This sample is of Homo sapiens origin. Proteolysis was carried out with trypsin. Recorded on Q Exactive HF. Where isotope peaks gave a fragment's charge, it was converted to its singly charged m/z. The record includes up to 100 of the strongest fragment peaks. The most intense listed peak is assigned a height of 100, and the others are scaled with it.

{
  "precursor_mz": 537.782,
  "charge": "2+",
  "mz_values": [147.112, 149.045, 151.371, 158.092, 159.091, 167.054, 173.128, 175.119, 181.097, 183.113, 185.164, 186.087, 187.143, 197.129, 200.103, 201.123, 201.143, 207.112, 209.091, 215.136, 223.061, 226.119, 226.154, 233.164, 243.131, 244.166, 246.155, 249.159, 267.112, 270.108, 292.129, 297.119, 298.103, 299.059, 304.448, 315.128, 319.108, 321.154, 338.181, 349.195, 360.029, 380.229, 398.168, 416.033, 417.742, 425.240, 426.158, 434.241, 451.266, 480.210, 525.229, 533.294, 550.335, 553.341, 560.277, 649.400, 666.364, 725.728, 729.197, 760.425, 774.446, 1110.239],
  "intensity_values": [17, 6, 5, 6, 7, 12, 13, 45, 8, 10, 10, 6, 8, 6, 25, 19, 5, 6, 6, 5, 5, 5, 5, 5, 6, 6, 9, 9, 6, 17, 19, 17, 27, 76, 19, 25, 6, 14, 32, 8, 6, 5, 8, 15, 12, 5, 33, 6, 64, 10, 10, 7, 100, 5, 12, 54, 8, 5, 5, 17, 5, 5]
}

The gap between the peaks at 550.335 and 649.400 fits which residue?
The match is valine (V): gap 99.065, residue mass 99.068.

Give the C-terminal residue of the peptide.
The residue is arginine (R).

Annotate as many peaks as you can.
158.092 = y1-17, 175.119 = y1, 200.103 = internal-AQ, 270.108 = a3, 298.103 = b3, 315.128 = internal-DAQ, 321.154 = y2-17, 338.181 = y2, 398.168 = a4, 426.158 = b4, 434.241 = y3-17, 451.266 = y3, 525.229 = b5, 550.335 = y4, 649.400 = y5

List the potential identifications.
1) [-17.0265]-QDAQVVLYR: secure

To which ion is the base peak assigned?
What appears at m/z 550.335 is y4, namely the last 4 residues (VLYR), charge 1+.

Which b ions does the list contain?
b3, b4 and b5.

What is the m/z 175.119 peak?
m/z 175.119: y1, the last residue (R), charge 1+.